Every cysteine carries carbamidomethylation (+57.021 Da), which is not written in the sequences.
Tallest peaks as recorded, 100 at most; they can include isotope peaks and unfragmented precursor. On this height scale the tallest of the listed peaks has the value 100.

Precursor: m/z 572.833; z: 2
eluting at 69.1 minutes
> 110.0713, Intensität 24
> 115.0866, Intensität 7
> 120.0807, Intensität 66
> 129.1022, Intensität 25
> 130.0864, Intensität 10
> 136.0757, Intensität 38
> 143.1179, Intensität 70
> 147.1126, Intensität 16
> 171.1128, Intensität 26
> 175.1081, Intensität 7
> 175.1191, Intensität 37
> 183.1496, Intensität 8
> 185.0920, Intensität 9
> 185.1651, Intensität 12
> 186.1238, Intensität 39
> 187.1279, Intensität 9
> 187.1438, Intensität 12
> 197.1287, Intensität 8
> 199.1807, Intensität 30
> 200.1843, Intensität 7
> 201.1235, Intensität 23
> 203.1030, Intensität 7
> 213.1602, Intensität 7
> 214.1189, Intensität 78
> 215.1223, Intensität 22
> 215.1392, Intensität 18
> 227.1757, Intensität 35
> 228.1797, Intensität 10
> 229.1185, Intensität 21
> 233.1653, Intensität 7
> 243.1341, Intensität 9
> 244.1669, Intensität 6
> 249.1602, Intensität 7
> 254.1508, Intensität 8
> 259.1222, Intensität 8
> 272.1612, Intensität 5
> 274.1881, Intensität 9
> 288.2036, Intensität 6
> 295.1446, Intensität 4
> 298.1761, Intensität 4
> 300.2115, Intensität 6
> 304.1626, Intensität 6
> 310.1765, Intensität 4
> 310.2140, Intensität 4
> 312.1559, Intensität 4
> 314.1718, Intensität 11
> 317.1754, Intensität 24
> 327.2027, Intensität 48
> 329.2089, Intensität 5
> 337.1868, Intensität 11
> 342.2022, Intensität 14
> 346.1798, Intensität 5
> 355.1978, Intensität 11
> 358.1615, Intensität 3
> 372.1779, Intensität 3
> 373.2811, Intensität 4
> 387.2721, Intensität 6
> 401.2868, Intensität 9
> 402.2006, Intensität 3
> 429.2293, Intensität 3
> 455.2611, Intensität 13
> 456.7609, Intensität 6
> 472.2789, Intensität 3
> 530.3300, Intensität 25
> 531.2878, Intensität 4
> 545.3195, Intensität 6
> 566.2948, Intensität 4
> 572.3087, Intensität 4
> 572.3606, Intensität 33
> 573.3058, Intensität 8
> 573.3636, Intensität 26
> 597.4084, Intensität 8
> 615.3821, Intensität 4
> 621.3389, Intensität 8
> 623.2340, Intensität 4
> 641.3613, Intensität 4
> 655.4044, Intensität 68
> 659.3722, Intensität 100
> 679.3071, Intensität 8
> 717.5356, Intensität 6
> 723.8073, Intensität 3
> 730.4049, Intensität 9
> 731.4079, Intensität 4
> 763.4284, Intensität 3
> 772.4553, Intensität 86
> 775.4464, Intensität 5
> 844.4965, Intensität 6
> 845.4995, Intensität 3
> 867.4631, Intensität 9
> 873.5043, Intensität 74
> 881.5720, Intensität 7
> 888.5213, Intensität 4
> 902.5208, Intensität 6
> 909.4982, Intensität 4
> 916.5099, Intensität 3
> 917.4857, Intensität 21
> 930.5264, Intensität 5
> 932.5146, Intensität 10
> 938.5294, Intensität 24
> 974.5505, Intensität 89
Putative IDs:
1. GITTIEELLR (prob. 99%)
Modifications: none | Elemental formula: C50H89N13O17 | Theoretical neutral mass: 1143.6499 Da | Bonds covered: 8 of 9 | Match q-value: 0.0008 | Precursor neutral mass: 1143.651 Da | Peptide ends: one end was not made by the enzyme | Stretches of unproven order: G1-I2
Ion assignments:
143.12,a2
171.11,b2
175.12,y1
244.17,a3
254.15,b3-H2O
272.16,b3
288.20,y2
355.20,b4-H2O
372.18,internal-IEE
401.29,y3
530.33,y4
641.36,y5-H2O
659.37,y5
772.46,y6
873.50,y7
974.55,y8

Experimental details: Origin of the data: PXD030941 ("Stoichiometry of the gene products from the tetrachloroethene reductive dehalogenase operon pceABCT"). The digest was prepared with trypsin. Acquisition instrument: Orbitrap Exploris 480.